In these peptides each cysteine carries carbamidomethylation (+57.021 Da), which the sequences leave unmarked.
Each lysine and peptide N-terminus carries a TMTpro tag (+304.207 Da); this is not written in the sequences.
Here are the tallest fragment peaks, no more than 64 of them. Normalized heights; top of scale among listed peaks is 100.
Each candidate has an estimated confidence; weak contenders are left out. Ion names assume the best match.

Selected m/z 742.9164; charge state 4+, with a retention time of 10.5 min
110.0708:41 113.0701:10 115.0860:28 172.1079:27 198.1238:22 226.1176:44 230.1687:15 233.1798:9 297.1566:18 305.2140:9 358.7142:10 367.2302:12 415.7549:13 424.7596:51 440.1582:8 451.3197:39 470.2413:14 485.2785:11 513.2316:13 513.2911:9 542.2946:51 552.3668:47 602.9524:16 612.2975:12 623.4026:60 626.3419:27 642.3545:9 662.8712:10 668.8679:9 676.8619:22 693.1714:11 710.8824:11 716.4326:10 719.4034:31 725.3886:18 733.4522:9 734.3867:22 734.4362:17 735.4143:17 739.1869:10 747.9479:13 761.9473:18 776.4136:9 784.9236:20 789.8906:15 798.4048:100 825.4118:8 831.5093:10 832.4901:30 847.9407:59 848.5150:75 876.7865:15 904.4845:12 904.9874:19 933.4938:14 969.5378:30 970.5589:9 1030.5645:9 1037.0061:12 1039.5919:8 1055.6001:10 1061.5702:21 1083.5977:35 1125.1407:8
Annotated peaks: 451.3197 is y1 +K, 552.3668 is y2 +T, 623.4026 is y3 +A, 848.5150 is y5 +PQ, 424.7596 is y5 2+, 719.4034 is b3 +WID, 832.4901 is b4 +I, 969.5378 is b5 +H, 485.2785 is b5 2+, 1083.5977 is b6 +N, 542.2946 is b6 2+, 626.3419 is b8 2+ +PA, 676.8619 is b9 2+ +T, 798.4048 is b11 2+ +NE, 847.9407 is b12 2+ +V, 904.4845 is b13 2+ +I, 733.4522 is y4-H2O, 734.4362 is y4-NH3, 367.2302 is y4-H2O 2+, 415.7549 is y5-H2O 2+, 789.8906 is b11-NH3 2+, 198.1238 is int PQ-CO, 226.1176 is int PQ, 297.1566 is int PQA, 513.2316 is int PATNE, 612.2975 is int PATNEV, 110.0708 is immonium H, 305.2140 is tag ion, 904.9874 is b13 2+ isotope
Best hit: WIDIHNPATNEVIGR[Deamidated]VPQATK
Probability correct: 99%
Monoisotopic mass: 2967.6427 Da; Cleavages seen: 13 of 20; Protein's organism: Homo sapiens; Measured neutral mass: 2967.636 Da

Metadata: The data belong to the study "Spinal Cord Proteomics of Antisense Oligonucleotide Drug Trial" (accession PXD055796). Source species: Homo sapiens. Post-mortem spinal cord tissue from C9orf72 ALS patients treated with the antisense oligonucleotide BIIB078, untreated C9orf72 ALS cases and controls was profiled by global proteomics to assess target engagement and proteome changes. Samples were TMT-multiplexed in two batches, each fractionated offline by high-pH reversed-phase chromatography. Peptides were generated by digestion with trypsin. Instrument and fragmentation method: Orbitrap Astral, HCD.